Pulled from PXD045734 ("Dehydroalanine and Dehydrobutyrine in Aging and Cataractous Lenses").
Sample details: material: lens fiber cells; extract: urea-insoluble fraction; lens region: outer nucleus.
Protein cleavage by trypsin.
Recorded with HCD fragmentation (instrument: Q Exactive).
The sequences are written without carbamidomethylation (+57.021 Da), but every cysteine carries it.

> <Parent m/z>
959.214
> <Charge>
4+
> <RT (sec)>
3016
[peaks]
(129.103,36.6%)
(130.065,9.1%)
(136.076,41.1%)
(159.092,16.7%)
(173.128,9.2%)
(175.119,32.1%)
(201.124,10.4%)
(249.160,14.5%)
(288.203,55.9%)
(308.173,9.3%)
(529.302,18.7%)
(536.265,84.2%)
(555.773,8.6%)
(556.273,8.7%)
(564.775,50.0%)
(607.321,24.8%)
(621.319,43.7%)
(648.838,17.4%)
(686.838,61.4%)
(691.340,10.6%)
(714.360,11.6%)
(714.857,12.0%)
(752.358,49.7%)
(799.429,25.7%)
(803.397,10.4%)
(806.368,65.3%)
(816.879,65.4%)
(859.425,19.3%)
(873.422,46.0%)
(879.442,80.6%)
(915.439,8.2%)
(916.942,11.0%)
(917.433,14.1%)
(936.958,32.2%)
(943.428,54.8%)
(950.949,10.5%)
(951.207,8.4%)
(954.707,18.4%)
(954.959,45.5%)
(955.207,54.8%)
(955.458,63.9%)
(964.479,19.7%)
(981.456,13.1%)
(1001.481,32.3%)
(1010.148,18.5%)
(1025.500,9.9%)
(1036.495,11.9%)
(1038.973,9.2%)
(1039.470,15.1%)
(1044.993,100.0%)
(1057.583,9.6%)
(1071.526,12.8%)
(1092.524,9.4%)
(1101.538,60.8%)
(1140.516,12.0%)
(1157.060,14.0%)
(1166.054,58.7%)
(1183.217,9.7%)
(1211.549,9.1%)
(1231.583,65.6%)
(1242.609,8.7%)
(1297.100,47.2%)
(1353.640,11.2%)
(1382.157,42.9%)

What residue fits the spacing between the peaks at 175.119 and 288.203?
It works out to 113.084, which fits leucine or isoleucine (L/I) (residue mass 113.084).

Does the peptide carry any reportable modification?
No, there is none to report.

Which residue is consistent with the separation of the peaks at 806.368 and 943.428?
They sit 137.060 apart, and that matches histidine (H) (residue mass 137.059).

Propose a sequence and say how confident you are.
LYEREDHKGLMMELSEDCPSIQDRFHLSEIR
How sure: very high, 99%
Other possibilities: nothing close

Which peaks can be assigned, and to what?
136.076 imm. Y
173.128 internal LS-CO
175.119 y1
201.124 internal LS
249.160 a2
288.203 y2
529.302 y8²⁺
536.265 b8²⁺
555.773 b9-H2O²⁺
556.273 b9-H2O²⁺ 13C
564.775 b9²⁺
621.319 b10²⁺
686.838 b11²⁺
691.340 b5
752.358 b12²⁺
799.429 y13²⁺
806.368 b6
816.879 b13²⁺
873.422 b14²⁺
879.442 y14²⁺
915.439 a7
916.942 b15²⁺
936.958 y15²⁺
943.428 b7
954.707 p-H2O⁴⁺
954.959 p-NH3⁴⁺
955.207 p-NH3⁴⁺ 13C
955.458 p-NH3⁴⁺ 13C2
964.479 y24³⁺
981.456 b16²⁺
1001.481 y16²⁺
1010.148 y25³⁺
1036.495 y17-NH3²⁺
1038.973 b17²⁺
1039.470 b17²⁺ 13C
1044.993 y17²⁺
1057.583 y8
1071.526 b8
1092.524 y18-H2O²⁺
1101.538 y18²⁺
1157.060 y19-H2O²⁺
1166.054 y19²⁺
1231.583 y20²⁺
1297.100 y21²⁺
1353.640 y22²⁺
1382.157 y23²⁺

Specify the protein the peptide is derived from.
Gamma-crystallin C (CRYGC, P07315), residues 92 to 122.

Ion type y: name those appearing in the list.
y1, y2, y8, y13, y14, y15, y16, y17, y18, y19, y20, y21, y22, y23, y24 and y25.